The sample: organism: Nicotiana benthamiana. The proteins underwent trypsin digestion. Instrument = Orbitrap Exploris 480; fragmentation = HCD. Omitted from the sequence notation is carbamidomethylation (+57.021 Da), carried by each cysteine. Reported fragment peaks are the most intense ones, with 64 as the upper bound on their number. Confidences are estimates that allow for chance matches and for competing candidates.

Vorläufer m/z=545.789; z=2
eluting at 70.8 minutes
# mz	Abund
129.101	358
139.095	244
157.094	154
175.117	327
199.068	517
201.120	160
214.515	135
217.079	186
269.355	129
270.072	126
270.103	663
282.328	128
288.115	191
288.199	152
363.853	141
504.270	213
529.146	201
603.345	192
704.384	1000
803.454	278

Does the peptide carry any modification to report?
No reportable modification.

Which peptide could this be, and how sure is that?
DTAVTVLTDR
Certainty: high, 99%
Alternatives: none

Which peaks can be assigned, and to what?
175.117 is y1 | 199.068 is b2-H2O | 201.120 is internal VT | 217.079 is b2 | 270.103 is b3-H2O | 288.115 is b3 | 504.270 is y4 | 704.384 is y6 | 803.454 is y7

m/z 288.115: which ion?
m/z 288.115 is labelled b3, which refers to the first 3 residues (DTA), charge 1+.

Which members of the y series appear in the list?
y1, y4, y6 and y7.

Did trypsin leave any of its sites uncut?
Missed sites: 0.